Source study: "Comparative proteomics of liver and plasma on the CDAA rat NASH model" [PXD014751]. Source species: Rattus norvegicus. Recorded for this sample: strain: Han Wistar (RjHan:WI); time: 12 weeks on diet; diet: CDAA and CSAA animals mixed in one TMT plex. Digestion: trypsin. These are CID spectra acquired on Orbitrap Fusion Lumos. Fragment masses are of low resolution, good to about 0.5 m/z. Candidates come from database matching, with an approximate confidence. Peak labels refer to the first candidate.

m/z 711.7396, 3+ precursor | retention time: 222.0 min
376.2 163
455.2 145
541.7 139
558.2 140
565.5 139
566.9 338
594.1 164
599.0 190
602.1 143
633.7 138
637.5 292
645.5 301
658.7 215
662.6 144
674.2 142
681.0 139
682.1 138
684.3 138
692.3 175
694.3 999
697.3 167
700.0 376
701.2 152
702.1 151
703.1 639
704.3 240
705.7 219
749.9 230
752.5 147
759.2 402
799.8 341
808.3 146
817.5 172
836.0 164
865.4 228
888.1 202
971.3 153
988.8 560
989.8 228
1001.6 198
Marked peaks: 759.2 -> b(11)++; 799.8 -> b(12)-H2O++; 566.9 -> b(7)++; 749.9 -> b(11)-H2O++; 865.4 -> b(13)++; 888.1 -> y(15)++; 1001.6 -> y(9); 817.5 -> y(7); 808.3 -> b(12)++
Hits:
  [+229.1629]-ELVFREEALLSVLTER (firm, 99%)
PTMs: a TMT 6/10/11-plex tag on the N-terminus
Chemical formula: C93[13C]4H162N23[15N]O29
Theoretical neutral mass: 2132.2044 Da
Precursor error: -3.5 ppm
Share of listed intensity explained: 24%
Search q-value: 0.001
Protein match: 5-oxoprolinase (Oplah, P97608)
Protein positions: 1183-1198
Taxon: Rattus norvegicus
Observed mass: 2132.197 Da